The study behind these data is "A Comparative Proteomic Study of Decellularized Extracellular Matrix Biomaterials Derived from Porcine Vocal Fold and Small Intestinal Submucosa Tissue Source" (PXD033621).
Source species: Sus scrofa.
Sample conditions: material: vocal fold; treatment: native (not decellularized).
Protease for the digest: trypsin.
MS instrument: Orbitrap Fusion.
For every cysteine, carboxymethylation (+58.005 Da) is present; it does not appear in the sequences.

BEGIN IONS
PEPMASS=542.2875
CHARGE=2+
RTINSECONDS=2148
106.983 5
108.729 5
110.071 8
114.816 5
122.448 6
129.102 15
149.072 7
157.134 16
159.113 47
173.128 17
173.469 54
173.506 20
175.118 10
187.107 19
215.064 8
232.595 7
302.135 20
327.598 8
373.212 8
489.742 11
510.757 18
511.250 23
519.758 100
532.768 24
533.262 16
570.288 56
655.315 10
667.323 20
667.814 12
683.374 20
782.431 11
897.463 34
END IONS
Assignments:
y5: 570.288
y6 +I: 683.374
y7 +V: 782.431
y8 +D: 897.463
b2 +SV: 187.107
b3 +D: 302.135
y1-H2O: 129.102
a2: 159.113
Interpretation: SVDVIPDNPK
Estimated probability: 90%
Not ruled out: nothing close
Chemical formula: C47H78N12O17
Calculated mass: 1082.5608 Da
Mass error: -0.3 ppm
Cleavages seen: 4 of 9
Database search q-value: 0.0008